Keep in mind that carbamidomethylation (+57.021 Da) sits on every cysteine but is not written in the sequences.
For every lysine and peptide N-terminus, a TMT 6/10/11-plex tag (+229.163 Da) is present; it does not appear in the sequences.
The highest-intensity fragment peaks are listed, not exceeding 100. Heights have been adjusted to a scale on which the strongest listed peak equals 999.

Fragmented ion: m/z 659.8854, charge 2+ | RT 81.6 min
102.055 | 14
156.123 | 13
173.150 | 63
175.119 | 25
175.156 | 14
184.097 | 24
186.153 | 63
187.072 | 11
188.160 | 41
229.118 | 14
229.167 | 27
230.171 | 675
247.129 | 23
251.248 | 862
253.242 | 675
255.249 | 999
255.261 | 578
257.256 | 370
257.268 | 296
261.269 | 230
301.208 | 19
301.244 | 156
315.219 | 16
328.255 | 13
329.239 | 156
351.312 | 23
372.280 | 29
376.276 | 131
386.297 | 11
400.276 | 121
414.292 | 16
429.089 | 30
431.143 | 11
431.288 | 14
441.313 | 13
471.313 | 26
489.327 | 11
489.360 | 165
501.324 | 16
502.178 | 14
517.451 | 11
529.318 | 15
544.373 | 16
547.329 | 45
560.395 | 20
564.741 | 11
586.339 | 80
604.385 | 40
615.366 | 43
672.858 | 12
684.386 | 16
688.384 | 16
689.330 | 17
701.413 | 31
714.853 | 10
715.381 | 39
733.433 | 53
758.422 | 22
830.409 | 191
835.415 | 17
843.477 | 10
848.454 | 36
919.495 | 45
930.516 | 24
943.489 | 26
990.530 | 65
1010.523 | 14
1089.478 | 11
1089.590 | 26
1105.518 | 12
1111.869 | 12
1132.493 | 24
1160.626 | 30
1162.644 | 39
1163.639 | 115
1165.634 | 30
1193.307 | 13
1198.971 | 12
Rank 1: VAADEDLK
Assignment confidence: 99%
Could also be: none found
PTMs: only the fixed ones
Molecular formula: C52[13C]8H101N11[15N]2O19
Precursor error: +1.3 ppm
Bonds covered: 7 of 7
Ion assignments: imm(E) at 102.055; intact tag at 230.171; a1 at 301.244; b1 at 329.239; a2 at 372.280; y1 at 376.276; b2 at 400.276; b3 at 471.313; y2 at 489.360; b4 at 586.339; y3 at 604.385; b5 at 715.381; y4 at 733.433; b6 at 830.409; y5 at 848.454; y6 at 919.495; b7 at 943.489; y7 at 990.530

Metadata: The sample derives from Cyprinodon variegatus. Experimental condition: run type: fraction series; material: liver; sex: male; TMT mix: 5 ethinyl estradiol 100 ng/L pools and 5 solvent control (DMSO) pools; time: 7 days exposure. The digestion used trypsin. Spectra were acquired on LTQ Orbitrap Elite.